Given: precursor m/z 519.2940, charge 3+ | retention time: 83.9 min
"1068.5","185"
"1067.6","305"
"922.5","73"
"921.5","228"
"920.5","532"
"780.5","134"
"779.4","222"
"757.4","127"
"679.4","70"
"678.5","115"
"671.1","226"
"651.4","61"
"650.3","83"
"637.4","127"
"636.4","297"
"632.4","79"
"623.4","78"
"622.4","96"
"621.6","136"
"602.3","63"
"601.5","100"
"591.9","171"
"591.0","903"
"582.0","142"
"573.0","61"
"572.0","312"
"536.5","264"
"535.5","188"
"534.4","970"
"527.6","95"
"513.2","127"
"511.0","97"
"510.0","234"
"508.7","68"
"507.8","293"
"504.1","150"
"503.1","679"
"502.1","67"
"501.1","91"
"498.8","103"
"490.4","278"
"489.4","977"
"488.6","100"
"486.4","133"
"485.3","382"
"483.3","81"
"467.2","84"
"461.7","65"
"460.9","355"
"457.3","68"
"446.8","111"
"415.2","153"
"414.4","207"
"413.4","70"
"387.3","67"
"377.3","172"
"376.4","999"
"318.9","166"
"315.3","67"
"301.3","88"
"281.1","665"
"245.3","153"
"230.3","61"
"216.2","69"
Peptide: SQVVAGTNYFIK[TMT6plex]
Est. probability: 0.99
Lower-ranked matches: none
PTMs: a TMT 6/10/11-plex tag on K12
Monoisotopic mass: 1554.8609 Da
Explained intensity: 65%
Backbone bonds with an ion: 9 of 11
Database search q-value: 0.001
Protein's organism: Homo sapiens
Fragment ions: b2 = 216.2, y2^2 = 245.3, b3 = 315.3, y3^2 = 318.9, y1 = 376.4, y1 M+1 = 377.3, b4 = 414.4, b9^2 = 460.9, b5-18 = 467.2, b5 = 485.3, b5 M+1 = 486.4, y2 = 489.4, y2 M+1 = 490.4, y6^2 = 507.8, b10^2 = 534.4, y7^2 = 536.5, y8^2 = 572.0, b11-18^2 = 582.0, b11^2 = 591.0, y9^2 = 621.6, y3 = 636.4, y3 M+1 = 637.4, y10^2 = 671.1, b8 = 757.4, b9 = 920.5, b9 M+1 = 921.5, b10 = 1067.6, b10 M+1 = 1068.5

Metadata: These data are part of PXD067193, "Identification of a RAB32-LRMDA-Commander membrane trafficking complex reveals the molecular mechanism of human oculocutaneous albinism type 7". This sample is of Homo sapiens origin. Experimental condition: material: GFP-trap pulldown from cultured cells; treatment: GFP-trap pull-down; method: TMT 10plex, high-pH fractionated, SPS-MS3, Proteome Discoverer result file. Digest: trypsin. Fragmentation used: CID. The fragment scans are low resolution (about ±0.5 m/z).